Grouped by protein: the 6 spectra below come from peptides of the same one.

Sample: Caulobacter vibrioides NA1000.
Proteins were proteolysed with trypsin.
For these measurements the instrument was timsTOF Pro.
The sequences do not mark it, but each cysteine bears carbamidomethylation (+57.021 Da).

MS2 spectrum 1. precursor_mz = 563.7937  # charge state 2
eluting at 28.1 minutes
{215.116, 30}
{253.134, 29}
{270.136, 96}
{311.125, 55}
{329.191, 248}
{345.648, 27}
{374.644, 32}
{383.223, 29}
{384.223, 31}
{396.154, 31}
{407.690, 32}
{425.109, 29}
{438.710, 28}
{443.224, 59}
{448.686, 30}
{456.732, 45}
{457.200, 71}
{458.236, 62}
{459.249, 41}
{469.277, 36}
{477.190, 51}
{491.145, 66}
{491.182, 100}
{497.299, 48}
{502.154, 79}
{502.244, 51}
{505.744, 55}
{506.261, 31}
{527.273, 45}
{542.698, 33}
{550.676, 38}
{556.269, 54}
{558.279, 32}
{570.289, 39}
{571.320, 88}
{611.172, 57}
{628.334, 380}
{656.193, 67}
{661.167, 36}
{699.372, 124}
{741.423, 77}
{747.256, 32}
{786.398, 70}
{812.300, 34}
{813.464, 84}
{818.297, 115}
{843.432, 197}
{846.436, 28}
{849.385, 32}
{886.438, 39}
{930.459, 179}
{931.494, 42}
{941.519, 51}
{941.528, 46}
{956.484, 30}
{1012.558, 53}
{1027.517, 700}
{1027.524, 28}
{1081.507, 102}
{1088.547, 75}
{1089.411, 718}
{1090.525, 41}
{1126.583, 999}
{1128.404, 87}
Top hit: VPSGSGAIEPGR (prob. 98%)
Fragment annotation: y2-NH3 at 215.116; y3 at 329.191; y10-H2O²⁺ at 456.732; internal-PSGSGA at 457.200; y4 at 458.236; y11-NH3²⁺ at 505.744; b7 at 556.269; y5 at 571.320; y7 at 699.372; y8 at 786.398; y9 at 843.432; y10 at 930.459; y11 at 1027.517; precursor at 1126.583

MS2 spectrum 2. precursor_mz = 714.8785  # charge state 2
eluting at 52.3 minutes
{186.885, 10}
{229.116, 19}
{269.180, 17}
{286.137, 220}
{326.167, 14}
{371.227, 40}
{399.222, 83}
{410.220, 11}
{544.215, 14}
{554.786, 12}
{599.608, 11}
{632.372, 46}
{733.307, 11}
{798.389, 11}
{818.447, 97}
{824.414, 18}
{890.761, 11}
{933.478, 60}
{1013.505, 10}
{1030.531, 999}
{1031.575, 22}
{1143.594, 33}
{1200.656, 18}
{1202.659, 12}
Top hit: DLGLPDWGTLSVR (prob. 99%)
Fragment annotation: b2 at 229.116; b3 at 286.137; internal-LPD at 326.167; a4 at 371.227; b4 at 399.222; y6 at 632.372; y7 at 818.447; y8 at 933.478; y9-NH3 at 1013.505; y9 at 1030.531; y10 at 1143.594; y11 at 1200.656

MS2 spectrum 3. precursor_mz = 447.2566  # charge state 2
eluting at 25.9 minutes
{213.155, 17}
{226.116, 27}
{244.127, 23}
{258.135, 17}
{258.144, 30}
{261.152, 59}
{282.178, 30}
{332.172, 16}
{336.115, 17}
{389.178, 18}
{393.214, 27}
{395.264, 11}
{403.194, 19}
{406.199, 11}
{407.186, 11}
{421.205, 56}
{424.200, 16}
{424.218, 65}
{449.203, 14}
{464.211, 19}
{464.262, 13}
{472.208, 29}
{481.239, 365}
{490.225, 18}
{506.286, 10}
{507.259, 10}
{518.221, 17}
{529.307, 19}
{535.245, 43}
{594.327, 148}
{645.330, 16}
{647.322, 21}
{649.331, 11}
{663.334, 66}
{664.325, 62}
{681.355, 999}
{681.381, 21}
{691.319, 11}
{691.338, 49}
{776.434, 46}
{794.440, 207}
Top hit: VLSLGYNK (prob. 99%)
Fragment annotation: y2-NH3 at 244.127; internal-SLG at 258.144; y2 at 261.152; b3-H2O at 282.178; y6-H2O²⁺ at 332.172; b4-H2O at 395.264; internal-SLGY at 421.205; y3 at 424.218; y4-NH3 at 464.211; y4 at 481.239; y5 at 594.327; y6-NH3 at 664.325; y6 at 681.355; y7-H2O at 776.434; y7 at 794.440

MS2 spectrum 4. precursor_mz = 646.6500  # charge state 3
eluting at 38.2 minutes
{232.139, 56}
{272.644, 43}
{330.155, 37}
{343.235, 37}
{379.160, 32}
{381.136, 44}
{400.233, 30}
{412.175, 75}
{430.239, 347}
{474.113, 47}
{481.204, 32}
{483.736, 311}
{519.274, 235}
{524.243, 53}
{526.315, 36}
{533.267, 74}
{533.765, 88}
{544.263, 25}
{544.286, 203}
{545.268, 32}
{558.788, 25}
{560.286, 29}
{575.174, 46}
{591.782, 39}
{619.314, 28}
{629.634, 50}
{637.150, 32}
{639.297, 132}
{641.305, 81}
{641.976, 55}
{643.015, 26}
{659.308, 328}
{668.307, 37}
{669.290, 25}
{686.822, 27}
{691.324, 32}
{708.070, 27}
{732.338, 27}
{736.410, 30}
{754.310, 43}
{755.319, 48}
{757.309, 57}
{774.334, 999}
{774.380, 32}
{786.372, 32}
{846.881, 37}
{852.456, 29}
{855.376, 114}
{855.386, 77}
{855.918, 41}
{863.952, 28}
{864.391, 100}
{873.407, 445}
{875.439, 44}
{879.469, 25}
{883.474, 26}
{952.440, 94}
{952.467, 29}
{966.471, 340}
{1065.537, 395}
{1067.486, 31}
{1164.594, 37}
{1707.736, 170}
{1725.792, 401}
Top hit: LVWSHLDDVVDDNPASR (prob. 99%)
Fragment annotation: y5²⁺ at 272.644; y6²⁺ at 330.155; y7-NH3²⁺ at 379.160; y4 at 430.239; internal-HLDD at 481.204; b8²⁺ at 483.736; b9²⁺ at 533.267; b9²⁺+i at 533.765; y10²⁺ at 544.263; y5 at 544.286; y6-H2O at 641.305; y6 at 659.308; b6 at 736.410; y7-NH3 at 757.309; y7 at 774.334; y8-H2O at 855.386; y8 at 873.407; b8 at 966.471; b9 at 1065.537; b10 at 1164.594; y15 at 1725.792

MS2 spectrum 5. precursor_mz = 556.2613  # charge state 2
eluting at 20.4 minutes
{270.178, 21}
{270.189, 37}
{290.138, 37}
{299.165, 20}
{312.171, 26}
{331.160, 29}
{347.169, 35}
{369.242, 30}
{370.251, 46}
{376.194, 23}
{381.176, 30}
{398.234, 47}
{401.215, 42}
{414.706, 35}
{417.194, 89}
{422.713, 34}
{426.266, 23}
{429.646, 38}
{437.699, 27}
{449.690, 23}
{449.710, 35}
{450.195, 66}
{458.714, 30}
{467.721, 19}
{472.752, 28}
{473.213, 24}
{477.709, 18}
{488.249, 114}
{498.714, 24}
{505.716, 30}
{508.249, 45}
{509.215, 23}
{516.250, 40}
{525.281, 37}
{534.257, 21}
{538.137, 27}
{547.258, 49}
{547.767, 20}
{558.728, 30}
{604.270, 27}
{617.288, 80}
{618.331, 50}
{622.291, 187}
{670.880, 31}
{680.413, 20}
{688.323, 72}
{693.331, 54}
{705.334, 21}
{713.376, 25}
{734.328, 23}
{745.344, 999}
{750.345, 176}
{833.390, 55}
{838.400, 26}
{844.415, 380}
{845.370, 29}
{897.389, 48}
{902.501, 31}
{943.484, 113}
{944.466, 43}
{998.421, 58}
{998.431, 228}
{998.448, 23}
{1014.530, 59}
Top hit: LTM(ox)GANFADR (prob. 99%)
Fragment annotation: y6²⁺ at 347.169; y4 at 508.249; precursor-H2O²⁺ at 547.258; b6 at 604.270; y5 at 622.291; y6 at 693.331; b7-NH3 at 734.328; y7 at 750.345; y8-CH4SO at 833.390; y8 at 897.389; y9 at 998.431

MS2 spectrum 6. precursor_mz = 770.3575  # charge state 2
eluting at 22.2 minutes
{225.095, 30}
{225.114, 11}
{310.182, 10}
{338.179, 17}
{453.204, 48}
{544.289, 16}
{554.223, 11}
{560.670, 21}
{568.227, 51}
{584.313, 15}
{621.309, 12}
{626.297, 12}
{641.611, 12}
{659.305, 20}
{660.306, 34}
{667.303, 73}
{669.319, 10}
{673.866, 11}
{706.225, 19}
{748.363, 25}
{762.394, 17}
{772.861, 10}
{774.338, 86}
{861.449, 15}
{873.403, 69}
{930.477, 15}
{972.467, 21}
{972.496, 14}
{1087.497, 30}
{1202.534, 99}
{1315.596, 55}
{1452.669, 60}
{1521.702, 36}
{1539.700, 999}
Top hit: SHLDDVVDDNPASR (prob. 99%)
Fragment annotation: b2 at 225.095; a3 at 310.182; b3 at 338.179; b4 at 453.204; y5 at 544.289; b5 at 568.227; y6 at 659.305; b6 at 667.303; b7-H2O at 748.363; y7 at 774.338; y8 at 873.403; y9 at 972.467; y10 at 1087.497; y11 at 1202.534; y12 at 1315.596; y13 at 1452.669; precursor at 1539.700

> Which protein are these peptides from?
TonB-dependent receptor (CCNA_02910, A0A0H3CBS1).

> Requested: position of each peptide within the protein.
LTMGANFADR (196-205), VLSLGYNK (210-217), VPSGSGAIEPGR (244-255), DLGLPDWGTLSVR (822-834), LVWSHLDDVVDDNPASR (892-908), SHLDDVVDDNPASR (895-908).

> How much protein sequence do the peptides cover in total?
Out of 979 residues, 60; that is 6%.